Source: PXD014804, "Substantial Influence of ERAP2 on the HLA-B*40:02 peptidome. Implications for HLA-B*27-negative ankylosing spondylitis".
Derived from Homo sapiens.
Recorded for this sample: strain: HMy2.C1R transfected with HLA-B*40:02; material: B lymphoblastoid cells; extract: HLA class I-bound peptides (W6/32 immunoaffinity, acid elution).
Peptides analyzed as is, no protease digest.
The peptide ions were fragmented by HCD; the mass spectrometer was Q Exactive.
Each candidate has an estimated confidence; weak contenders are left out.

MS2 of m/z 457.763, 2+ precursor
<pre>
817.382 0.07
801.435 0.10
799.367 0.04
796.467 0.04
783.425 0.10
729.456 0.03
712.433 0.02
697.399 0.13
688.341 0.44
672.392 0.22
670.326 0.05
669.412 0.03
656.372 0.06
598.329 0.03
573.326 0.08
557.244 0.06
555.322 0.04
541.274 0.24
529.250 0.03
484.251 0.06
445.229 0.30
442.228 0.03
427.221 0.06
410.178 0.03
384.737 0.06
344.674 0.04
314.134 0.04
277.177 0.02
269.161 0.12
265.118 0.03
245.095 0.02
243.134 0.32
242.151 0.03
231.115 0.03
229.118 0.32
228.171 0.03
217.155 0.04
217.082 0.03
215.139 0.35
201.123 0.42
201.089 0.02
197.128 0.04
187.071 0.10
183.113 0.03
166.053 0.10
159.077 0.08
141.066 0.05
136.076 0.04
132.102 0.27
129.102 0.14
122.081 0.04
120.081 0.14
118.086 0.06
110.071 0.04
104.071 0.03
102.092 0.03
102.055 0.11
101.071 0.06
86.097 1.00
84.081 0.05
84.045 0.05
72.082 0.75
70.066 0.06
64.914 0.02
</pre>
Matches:
* LEVKPSEL (prob. 99%)
Modifications: none | Chemical formula: C41H71N9O14 | Calculated mass: 913.5120 Da | Intensity explained: 63% | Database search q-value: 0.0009 | Protein: DNA repair protein RAD51 homolog 3 (RAD51C, O43502) | Residues: 39-46 | Neutral mass: 913.511 Da
Peak assignments:
- 70.066: Imm-P
- 72.082: Imm-V
- 84.045: Imm-E-18
- 84.081: Imm-K-17
- 86.097: Imm-L/I
- 102.055: Imm-E
- 132.102: y1
- 201.123: int(EV-28)
- 215.139: a2
- 217.082: int(SE)
- 228.171: int(VK)
- 229.118: int(EV)
- 243.134: b2
- 314.134: int(PSE)
- 427.221: y4-18
- 442.228: int(KPSE)
- 445.229: y4
- 573.326: y5
- 672.392: y6
- 783.425: b7
- 801.435: y7